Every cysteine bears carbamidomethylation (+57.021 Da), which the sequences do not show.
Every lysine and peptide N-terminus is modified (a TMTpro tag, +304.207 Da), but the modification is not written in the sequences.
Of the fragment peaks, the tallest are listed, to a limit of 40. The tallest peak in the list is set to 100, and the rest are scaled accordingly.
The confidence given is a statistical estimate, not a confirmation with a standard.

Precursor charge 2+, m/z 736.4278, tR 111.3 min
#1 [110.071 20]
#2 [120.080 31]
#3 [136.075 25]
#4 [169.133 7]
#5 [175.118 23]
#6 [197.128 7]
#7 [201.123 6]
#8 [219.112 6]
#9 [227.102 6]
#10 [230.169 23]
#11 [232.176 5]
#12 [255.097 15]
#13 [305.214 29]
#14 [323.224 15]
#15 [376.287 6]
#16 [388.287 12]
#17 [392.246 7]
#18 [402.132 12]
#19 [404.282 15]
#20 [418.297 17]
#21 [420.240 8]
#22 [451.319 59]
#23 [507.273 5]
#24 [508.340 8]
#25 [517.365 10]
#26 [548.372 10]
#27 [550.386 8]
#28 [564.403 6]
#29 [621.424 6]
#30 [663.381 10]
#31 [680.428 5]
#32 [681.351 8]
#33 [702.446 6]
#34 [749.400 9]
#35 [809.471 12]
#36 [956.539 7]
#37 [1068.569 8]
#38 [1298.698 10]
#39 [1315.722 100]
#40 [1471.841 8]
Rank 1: VLYEFVLER
Estimated confidence: high
PTMs: only the fixed ones | Molecular formula: C64[13C]7H111N13[15N]2O18 | Calculated monoisotopic mass: 1470.8407 Da | Protein: Interferon-related developmental regulator 1 (Ifrd1, P19182) | Position in protein: 112-120 | Measured neutral mass: 1470.841 Da
Fragment ions: Imm-F at 120.080 | Imm-Y at 136.075 | y1 at 175.118 | whole tag at 305.214 | a1 at 376.287 | b1 at 404.282 | b2 at 517.365 | y5 at 663.381 | b3 at 680.428 | b4 at 809.471 | b5 at 956.539 | y8 at 1068.569 | parent at 1471.841

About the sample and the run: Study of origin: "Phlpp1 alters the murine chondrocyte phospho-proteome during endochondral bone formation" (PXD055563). The analysed material came from Mus musculus. Cell lysis in SDS/TEAB, S-trap trypsin digestion, TMTpro labelling, basic pH fractionation into 12 concatenated fractions; part analysed as total proteome, rest Fe-NTA phosphopeptide enriched; nanoLC C18 120 min gradient, Orbitrap Eclipse DDA. The digesting enzyme was trypsin.